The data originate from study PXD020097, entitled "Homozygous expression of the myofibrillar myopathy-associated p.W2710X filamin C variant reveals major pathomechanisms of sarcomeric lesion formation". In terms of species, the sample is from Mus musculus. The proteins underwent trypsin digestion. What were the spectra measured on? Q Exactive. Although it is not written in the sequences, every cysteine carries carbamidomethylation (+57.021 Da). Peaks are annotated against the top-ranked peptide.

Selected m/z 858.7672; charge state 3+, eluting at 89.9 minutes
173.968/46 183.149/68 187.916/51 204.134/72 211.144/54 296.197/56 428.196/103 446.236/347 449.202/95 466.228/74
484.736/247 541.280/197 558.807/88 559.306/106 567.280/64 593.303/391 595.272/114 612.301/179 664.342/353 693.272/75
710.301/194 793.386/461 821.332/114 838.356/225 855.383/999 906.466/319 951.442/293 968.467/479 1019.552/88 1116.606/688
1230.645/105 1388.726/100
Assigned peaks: no assignments
First choice: no confident match